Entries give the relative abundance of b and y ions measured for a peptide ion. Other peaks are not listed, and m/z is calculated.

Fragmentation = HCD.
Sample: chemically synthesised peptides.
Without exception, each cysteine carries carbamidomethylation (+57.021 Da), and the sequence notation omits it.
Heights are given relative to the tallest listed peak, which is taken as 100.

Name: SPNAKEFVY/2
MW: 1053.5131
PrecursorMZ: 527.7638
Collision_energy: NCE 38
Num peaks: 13
182.081 100 y1
185.092 33 b2
281.150 11 y2
299.135 16 b3
370.172 33 b4
387.693 5 b7^2+
484.248 4 y8^2+
498.267 16 b5
627.310 38 b6
685.356 5 y5
774.378 43 b7
870.436 5 y7
873.446 7 b8

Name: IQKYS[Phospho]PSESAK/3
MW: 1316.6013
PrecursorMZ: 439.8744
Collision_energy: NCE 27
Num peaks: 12
147.113 80 y1
218.150 21 y2
242.150 27 b2
305.182 31 y3
309.658 30 y6^2+
434.225 39 y4
521.257 28 y5
538.737 77 y9^2+
602.766 55 y10^2+
618.309 100 y6
785.308 18 y7
948.371 27 y8

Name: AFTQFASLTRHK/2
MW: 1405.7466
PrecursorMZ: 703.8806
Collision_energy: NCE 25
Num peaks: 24
147.113 31 y1
219.113 32 b2
284.172 25 y2
320.160 11 b3
440.273 14 y3
448.219 14 b4
480.275 3 y8^2+
541.320 24 y4
544.304 24 y9^2+
594.828 100 y10^2+
595.287 15 b5
630.828 23 b11^2+
654.405 18 y5
666.325 10 b6
668.362 18 y11^2+
741.437 50 y6
753.357 3 b7
812.474 75 y7
959.542 60 y8
967.488 3 b9
1087.601 11 y9
1123.589 22 b10
1188.648 14 y10
1260.648 13 b11

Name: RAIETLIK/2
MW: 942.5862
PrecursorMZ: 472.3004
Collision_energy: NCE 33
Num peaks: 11
147.113 49 y1
260.197 20 y2
286.164 3 b5^2+
341.230 2 b3
373.281 2 y3
470.272 16 b4
474.329 4 y4
571.320 55 b5
684.404 100 b6
787.492 2 y7
797.488 28 b7

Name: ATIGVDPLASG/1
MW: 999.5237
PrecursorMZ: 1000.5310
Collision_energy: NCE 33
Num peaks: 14
163.071 3 y2
173.092 7 b2
234.108 7 y3
286.176 3 b3
343.198 32 b4
347.193 5 y4
442.266 10 b5
444.245 100 y5
557.293 12 b6
559.272 12 y6
654.346 5 b7
767.430 13 b8
828.446 4 y9
838.467 7 b9

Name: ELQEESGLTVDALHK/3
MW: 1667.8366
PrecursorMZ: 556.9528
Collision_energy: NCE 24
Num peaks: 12
147.113 5 y1
243.134 11 b2
284.172 5 y2
392.222 5 y7^2+
477.274 16 y9^2+
520.790 47 y10^2+
583.320 21 y5
585.312 63 y11^2+
649.833 100 y12^2+
682.388 16 y6
713.862 58 y13^2+
783.436 26 y7

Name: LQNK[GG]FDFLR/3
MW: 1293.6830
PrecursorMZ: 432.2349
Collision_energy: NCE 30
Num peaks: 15
175.119 26 y1
218.139 1 y3^2+
242.150 33 b2
275.653 1 y4^2+
288.203 28 y2
299.669 3 b4^2+
356.193 8 b3
435.271 77 y3
470.256 9 y6^2+
504.251 3 b7^2+
527.277 4 y7^2+
550.298 100 y4
598.331 6 b4
697.367 58 y5
939.505 6 y6

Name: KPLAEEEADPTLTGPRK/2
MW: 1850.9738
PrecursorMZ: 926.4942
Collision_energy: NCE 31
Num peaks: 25
226.155 9 b2
339.239 10 b3
400.267 2 y3
410.276 12 b4
457.288 5 y4
539.319 8 b5
558.336 6 y5
668.361 6 b6
671.420 2 y6
757.378 4 y14^2+
797.404 7 b7
813.920 2 y15^2+
853.441 5 b16^2+
862.447 30 y16^2+
868.441 5 b8
869.520 100 y8
983.468 26 b9
1055.584 12 y10
1184.627 9 y11
1294.652 2 b12
1313.670 12 y12
1442.712 12 y13
1513.749 16 y14
1626.833 9 y15
1723.886 6 y16

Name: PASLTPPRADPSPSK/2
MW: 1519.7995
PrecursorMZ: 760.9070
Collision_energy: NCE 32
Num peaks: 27
147.113 10 y1
169.097 22 b2
234.145 10 y2
256.129 36 b3
331.198 65 y3
369.213 11 b4
418.230 9 y4
470.261 11 b5
503.769 1 b10^2+
515.282 86 y5
526.280 4 y10^2+
567.314 1 b6
576.804 2 y11^2+
676.862 5 y13^2+
712.381 3 y14^2+
820.468 1 b8
857.448 1 y8
891.505 1 b9
954.500 5 y9
1006.532 100 b10
1051.553 69 y10
1152.601 18 y11
1190.616 11 b12
1265.685 5 y12
1352.717 10 y13
1374.701 1 b14
1423.754 5 y14

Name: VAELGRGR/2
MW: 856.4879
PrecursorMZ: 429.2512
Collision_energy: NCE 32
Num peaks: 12
171.113 47 b2
175.119 100 y1
232.140 13 y2
279.677 47 y5^2+
300.155 27 b3
344.198 20 y6^2+
379.717 40 y7^2+
445.263 7 y4
558.347 13 y5
683.383 7 b7
687.390 20 y6
758.427 27 y7

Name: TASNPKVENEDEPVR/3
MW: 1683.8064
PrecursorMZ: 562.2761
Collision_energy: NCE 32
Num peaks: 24
173.092 70 b2
175.119 19 y1
186.124 9 y3^2+
260.124 6 b3
274.187 4 y2
371.240 61 y3
374.167 3 b4
414.217 1 b8^2+
500.283 45 y4
607.804 11 y10^2+
615.310 44 y5
656.331 100 y11^2+
698.383 5 b7
713.352 10 y12^2+
744.352 14 y6
756.868 60 y13^2+
792.387 15 y14^2+
827.426 6 b8
858.395 19 y7
987.438 27 y8
1070.511 1 b10
1086.506 33 y9
1214.601 4 y10
1311.654 4 y11

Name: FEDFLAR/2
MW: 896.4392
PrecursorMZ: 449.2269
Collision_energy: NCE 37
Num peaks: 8
175.119 65 y1
246.156 25 y2
277.118 15 b2
359.240 26 y3
392.145 21 b3
506.309 100 y4
621.336 100 y5
750.378 48 y6

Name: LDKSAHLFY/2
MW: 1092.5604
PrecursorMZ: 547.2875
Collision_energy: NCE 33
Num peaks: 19
182.081 33 y1
229.118 20 b2
326.674 50 b6^2+
329.150 58 y2
357.213 3 b3
383.216 35 b7^2+
433.232 12 y7^2+
442.234 2 y3
444.245 4 b4
456.751 14 b8^2+
490.745 16 y8^2+
515.282 4 b5
579.293 10 y4
650.330 4 y5
652.341 100 b6
765.425 43 b7
865.457 17 y7
912.494 5 b8
980.484 17 y8

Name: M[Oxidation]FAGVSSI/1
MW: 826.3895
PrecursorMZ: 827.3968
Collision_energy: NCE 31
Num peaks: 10
132.102 3 y1
219.134 5 y2
295.111 94 b2
306.166 12 y3
366.148 100 b3
423.170 62 b4
462.256 3 y5
522.238 29 b5
533.293 5 y6
609.270 7 b6